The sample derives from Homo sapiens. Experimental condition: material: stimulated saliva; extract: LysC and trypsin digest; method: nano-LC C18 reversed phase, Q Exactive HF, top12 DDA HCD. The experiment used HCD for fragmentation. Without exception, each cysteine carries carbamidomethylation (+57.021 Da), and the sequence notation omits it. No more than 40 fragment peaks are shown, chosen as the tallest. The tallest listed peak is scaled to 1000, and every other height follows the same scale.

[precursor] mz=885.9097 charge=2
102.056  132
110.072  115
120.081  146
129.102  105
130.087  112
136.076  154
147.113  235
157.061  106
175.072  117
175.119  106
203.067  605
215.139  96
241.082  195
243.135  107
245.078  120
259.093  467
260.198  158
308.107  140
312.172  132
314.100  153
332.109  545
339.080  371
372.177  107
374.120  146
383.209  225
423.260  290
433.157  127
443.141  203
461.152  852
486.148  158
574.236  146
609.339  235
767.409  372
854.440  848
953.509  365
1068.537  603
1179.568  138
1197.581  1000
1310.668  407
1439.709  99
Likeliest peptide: SDEEIQ(deam)DVSGTWYLK
Certainty: very high
PTMs: deamidation on Q6 | Elemental formula: C78H115N17O30 | Precursor mass error: +3.0 ppm | Intensity explained: 86% | Precursor neutral mass: 1769.805 Da | Stretches of unproven order: S1-D2, G10-T11
Explained peaks: 147.113: y1, 260.198: y2, 423.260: y3, 609.339: y4, 767.409: y6, 854.440: y7, 953.509: y8, 1068.537: y9, 1197.581: y10, 1310.668: y11, 1439.709: y12, 203.067: b2, 332.109: b3, 461.152: b4, 574.236: b5, 129.102: y1-H2O, 130.087: y1-NH3, 1179.568: y10-H2O, 314.100: b3-H2O, 443.141: b4-H2O, 175.072: a2, 433.157: a4, 215.139: int. EI-CO, 241.082: int. EE-H2O, 243.135: int. EI, 245.078: int. DE, 259.093: int. EE, 372.177: int. EEI, 374.120: int. DEE, 102.056: Imm-E, 136.076: Imm-Y